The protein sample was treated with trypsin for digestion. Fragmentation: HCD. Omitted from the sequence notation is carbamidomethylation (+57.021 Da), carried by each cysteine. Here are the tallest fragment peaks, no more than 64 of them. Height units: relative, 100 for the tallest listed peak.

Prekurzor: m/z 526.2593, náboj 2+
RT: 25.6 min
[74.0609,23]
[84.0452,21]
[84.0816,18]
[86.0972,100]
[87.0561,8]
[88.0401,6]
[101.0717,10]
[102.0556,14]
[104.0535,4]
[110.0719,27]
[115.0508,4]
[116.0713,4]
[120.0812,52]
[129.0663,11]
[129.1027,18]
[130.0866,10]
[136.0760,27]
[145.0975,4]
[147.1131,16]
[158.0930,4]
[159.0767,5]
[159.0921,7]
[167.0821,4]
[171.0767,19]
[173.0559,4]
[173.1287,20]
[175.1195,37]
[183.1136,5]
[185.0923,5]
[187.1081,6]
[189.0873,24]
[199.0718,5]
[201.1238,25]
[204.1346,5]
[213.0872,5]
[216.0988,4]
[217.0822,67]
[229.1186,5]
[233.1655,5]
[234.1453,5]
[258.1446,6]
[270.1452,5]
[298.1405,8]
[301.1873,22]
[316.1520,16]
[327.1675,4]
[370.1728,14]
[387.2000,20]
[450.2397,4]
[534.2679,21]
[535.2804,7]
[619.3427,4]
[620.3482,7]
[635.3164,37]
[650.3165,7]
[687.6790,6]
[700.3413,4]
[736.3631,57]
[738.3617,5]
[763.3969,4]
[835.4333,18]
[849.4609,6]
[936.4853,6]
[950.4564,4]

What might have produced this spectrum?
TDVTTFPDR
Conf.: 99%
Next best: -

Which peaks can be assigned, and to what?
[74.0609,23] [a1]
[84.0452,21] [unknown]
[84.0816,18] [unknown]
[86.0972,100] [unknown]
[87.0561,8] [unknown]
[88.0401,6] [immonium D]
[101.0717,10] [unknown]
[102.0556,14] [unknown]
[104.0535,4] [unknown]
[110.0719,27] [unknown]
[115.0508,4] [unknown]
[116.0713,4] [unknown]
[120.0812,52] [immonium F]
[129.0663,11] [unknown]
[129.1027,18] [unknown]
[130.0866,10] [unknown]
[136.0760,27] [unknown]
[145.0975,4] [unknown]
[147.1131,16] [unknown]
[158.0930,4] [y1-NH3]
[159.0767,5] [unknown]
[159.0921,7] [unknown]
[167.0821,4] [unknown]
[171.0767,19] [unknown]
[173.0559,4] [unknown]
[173.1287,20] [int VT-CO]
[175.1195,37] [y1]
[183.1136,5] [int VT-H2O]
[185.0923,5] [int PD-CO]
[187.1081,6] [unknown]
[189.0873,24] [a2]
[199.0718,5] [b2-H2O]
[201.1238,25] [int VT]
[204.1346,5] [unknown]
[213.0872,5] [int PD]
[216.0988,4] [unknown]
[217.0822,67] [b2]
[229.1186,5] [unknown]
[233.1655,5] [unknown]
[234.1453,5] [unknown]
[258.1446,6] [unknown]
[270.1452,5] [unknown]
[298.1405,8] [b3-H2O]
[301.1873,22] [unknown]
[316.1520,16] [b3]
[327.1675,4] [unknown]
[370.1728,14] [y3-NH3]
[387.2000,20] [y3]
[450.2397,4] [unknown]
[534.2679,21] [y4]
[535.2804,7] [unknown]
[619.3427,4] [unknown]
[620.3482,7] [unknown]
[635.3164,37] [y5]
[650.3165,7] [unknown]
[687.6790,6] [unknown]
[700.3413,4] [unknown]
[736.3631,57] [y6]
[738.3617,5] [unknown]
[763.3969,4] [unknown]
[835.4333,18] [y7]
[849.4609,6] [unknown]
[936.4853,6] [unknown]
[950.4564,4] [y8]

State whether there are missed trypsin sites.
None were missed.